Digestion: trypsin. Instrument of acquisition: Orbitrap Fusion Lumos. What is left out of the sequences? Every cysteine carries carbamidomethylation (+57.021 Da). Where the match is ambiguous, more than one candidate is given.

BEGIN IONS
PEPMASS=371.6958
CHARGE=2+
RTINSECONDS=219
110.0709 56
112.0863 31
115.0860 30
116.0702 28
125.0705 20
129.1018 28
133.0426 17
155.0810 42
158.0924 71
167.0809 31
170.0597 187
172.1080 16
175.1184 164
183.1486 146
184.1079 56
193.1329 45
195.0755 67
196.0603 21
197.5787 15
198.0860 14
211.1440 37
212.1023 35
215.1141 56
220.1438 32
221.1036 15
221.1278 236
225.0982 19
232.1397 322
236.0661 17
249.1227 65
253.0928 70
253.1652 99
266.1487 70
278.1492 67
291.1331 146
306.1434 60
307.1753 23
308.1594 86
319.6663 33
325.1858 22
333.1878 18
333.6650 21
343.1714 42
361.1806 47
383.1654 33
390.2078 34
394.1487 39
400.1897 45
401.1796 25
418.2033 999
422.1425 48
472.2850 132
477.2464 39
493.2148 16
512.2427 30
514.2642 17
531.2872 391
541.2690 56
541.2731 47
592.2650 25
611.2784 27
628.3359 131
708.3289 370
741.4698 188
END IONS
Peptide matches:
#1 NPLGEGR (very strong)
Calculated monoisotopic mass: 741.3770 Da; Error: +0.1 ppm; Intensity explained: 53%; Backbone bonds with an ion: 6 of 6; Order not shown by the fragments: none
Assigned peaks:
y1 175.1184
y2 232.1397
y3 361.1806
y4 418.2033
y5 531.2872
y5^2 266.1487
y6 628.3359
b2 212.1023
b3 325.1858
y1-NH3 158.0924
y2-NH3 215.1141
y3-H2O 343.1714
y4-H2O 400.1897
y4-NH3 401.1796
y5-NH3 514.2642
b2-NH3 195.0755
b3-H2O 307.1753
b3-NH3 308.1594
a2 184.1079
int PL-CO 183.1486
int PL 211.1440
immonium R-NH3 112.0863